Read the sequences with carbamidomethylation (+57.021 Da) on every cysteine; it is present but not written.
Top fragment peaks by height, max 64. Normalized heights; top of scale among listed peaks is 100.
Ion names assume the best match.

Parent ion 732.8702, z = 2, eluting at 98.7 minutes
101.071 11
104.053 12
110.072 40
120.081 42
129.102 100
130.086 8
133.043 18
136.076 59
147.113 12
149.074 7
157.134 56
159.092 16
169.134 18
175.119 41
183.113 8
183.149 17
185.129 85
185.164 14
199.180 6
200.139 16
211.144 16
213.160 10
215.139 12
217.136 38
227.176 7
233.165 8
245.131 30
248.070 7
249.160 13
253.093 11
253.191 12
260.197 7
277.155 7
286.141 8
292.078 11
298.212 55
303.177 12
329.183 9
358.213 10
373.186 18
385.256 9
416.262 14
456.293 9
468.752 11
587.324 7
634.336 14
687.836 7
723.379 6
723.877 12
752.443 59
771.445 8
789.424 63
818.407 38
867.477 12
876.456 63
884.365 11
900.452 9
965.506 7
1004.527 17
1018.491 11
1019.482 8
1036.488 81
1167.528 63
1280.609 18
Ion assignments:
175.12: y1
303.18: y2
416.26: y3
789.42: y6
876.46: y7
1036.49: y8
1167.53: y9
1280.61: y10
185.13: b2
298.21: b3
157.13: a2
199.18: internal II-CO
217.14: internal IM-CO
227.18: internal II
245.13: internal IM
248.07: internal CS
292.08: internal MC
358.21: internal IIM
101.07: immonium Q
104.05: immonium M
120.08: immonium F
133.04: immonium C(cam)
Best match: AIIMCSPFEIQR 0.99
Modifications: only the fixed ones; Molecular formula: C64H105N17O18S2; Calculated monoisotopic mass: 1463.7265 Da; Mass error: -0.4 ppm; Explained intensity: 52%; Backbone bonds with an ion: 8 of 11; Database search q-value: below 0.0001; Organism: Nematostella vectensis; Precursor neutral mass: 1463.726 Da; Residues whose order the peaks leave open: A1-I2, P7-E9

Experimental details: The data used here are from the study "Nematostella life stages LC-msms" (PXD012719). The sample was prepared from Nematostella vectensis. Proteolysis was carried out with trypsin. Instrument: Q Exactive (fragmentation by HCD).